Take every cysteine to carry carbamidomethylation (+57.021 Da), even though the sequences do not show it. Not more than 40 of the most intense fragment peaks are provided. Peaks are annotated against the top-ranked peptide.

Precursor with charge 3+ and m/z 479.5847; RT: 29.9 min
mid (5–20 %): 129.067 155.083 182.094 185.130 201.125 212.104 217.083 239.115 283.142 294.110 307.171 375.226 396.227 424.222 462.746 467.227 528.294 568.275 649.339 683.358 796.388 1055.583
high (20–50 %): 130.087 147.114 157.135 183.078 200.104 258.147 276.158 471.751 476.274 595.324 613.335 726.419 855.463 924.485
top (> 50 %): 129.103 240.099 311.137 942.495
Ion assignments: 147.114 y1, 276.158 y2, 375.226 y3, 476.274 y4, 613.335 y5, 307.171 y5^2, 726.419 y6, 855.463 y7, 942.495 y8, 471.751 y8^2, 1055.583 y9, 528.294 y9^2, 683.358 y12^2, 200.104 b2, 311.137 b3, 129.103 y1-18, 130.087 y1-17, 258.147 y2-18, 595.324 y5-18, 924.485 y8-18, 462.746 y8-18^2, 182.094 b2-18, 183.078 b2-17, 294.110 b3-17, 283.142 a3, 157.135 AL-28 internal, 185.130 AL internal, 201.125 LS internal, 212.104 QQ(-17.03)-28 internal, 217.083 SE internal, 239.115 HT internal, 240.099 QQ(-17.03) internal, 424.222 QQ(-17.03)AL internal, 467.227 SELH internal
Candidate: AQQ(-17.03)ALSELHTVEK [medium, 75%] / none of these [very low, 25%]

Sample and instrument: Protein digestion was performed with trypsin. The fragmentation method was HCD, and the measurements were made on Orbitrap Exploris 480.